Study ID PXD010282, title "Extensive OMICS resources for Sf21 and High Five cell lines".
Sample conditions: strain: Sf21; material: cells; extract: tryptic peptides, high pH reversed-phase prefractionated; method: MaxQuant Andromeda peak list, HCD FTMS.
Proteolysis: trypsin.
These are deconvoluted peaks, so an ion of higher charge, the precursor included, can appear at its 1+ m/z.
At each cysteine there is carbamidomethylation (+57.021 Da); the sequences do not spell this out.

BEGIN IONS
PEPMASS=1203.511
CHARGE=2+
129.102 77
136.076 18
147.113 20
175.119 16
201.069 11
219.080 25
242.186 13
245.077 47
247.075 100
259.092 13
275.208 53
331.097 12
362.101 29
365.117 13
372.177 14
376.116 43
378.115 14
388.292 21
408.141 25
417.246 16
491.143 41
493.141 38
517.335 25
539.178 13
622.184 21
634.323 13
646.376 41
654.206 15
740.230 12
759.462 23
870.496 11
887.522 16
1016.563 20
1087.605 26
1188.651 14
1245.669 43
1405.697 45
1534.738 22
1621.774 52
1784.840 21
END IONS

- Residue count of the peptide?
  Number of residues: 20.

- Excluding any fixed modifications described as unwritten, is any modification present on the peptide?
  Modifications to report: none.

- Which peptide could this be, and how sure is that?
  1. MDMDEYSECGTAEQIEEIKK (prob. 99%)

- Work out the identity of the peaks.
  m/z 147.11: y1+ +K
m/z 275.21: y2+ +K
m/z 388.29: y3+ +I
m/z 517.34: y4+ +E
m/z 646.38: y5+ +E
m/z 759.46: y6+ +I
m/z 887.52: y7+ +Q
m/z 1016.56: y8+ +E
m/z 1087.61: y9+ +A
m/z 1188.65: y10+ +T
m/z 1245.67: y11+ +G
m/z 1405.70: y12+ +C
m/z 1534.74: y13+ +E
m/z 1621.77: y14+ +S
m/z 1784.84: y15+ +Y
m/z 247.08: b2+ +MD
m/z 378.12: b3+ +M
m/z 493.14: b4+ +D
m/z 622.18: b5+ +E
m/z 129.10: y1-H2O+
m/z 870.50: y7-NH3+
m/z 219.08: a2+
m/z 242.19: internal-IK
m/z 245.08: internal-DE
m/z 259.09: internal-EE
m/z 362.10: internal-DMD
m/z 372.18: internal-IEE
m/z 376.12: internal-MDE
m/z 408.14: internal-DEY
m/z 491.14: internal-DMDE
m/z 539.18: internal-MDEY
m/z 136.08: Y immonium

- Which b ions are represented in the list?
  b2, b3, b4 and b5.

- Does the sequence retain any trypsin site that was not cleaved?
  The number of missed sites is 1: after K19.

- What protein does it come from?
  Hypoxia up-regulated protein 1 (LOC126910758, A0A9R0DNN6, Spodoptera frugiperda), residues 690 to 709 (shared; other genes: 1).

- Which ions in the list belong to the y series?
  y1, y2, y3, y4, y5, y6, y7, y8, y9, y10, y11, y12, y13, y14 and y15.